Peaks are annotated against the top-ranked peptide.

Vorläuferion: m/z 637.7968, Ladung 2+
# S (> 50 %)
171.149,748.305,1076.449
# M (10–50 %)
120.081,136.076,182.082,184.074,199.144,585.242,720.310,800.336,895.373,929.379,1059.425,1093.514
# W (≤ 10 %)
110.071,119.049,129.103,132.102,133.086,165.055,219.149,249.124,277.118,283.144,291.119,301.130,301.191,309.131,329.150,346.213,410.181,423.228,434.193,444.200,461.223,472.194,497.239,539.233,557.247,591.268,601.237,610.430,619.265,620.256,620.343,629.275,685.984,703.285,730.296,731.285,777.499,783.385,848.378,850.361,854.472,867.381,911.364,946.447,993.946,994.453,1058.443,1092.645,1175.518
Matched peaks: {"imm H": 110.071, "imm F": 120.081, "imm Y": 136.076, "a2": 171.149, "y1": 182.082, "b2": 199.144, "FE-CO internal": 249.124, "FE internal": 277.118, "HY internal": 301.130, "GNH internal": 309.131, "y2": 329.150, "b3": 346.213, "GNHY internal": 472.194, "y4": 629.275, "b7": 783.385, "y6": 800.336, "y7-H2O": 911.364, "y7": 929.379, "b8": 946.447, "y8-H2O": 1058.443, "y8-NH3": 1059.425, "y8": 1076.449, "b9": 1093.514, "y9": 1175.518}
ID: VVFEGNHYFY
How sure: very high
Elemental formula: C63H79N13O16; Theoretical neutral mass: 1273.5768 Da; Intensity explained: 62%; Protein: Dolichyl-diphosphooligosaccharide--protein glycosyltransferase subunit 1 (RPN1, P04843); Position in protein: 154-163; Species: Homo sapiens; Measured neutral mass: 1273.579 Da

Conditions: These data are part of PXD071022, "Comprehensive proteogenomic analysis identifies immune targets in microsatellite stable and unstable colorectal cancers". Organism: Homo sapiens. Conditions of this sample: material: primary tumor tissue (colon); clinical group: gastrointestinal stromal tumor; extract: HLA class I peptides (W6/32 immunoprecipitation). The workflow contained no protease digestion step. Acquisition was done on Orbitrap Ascend.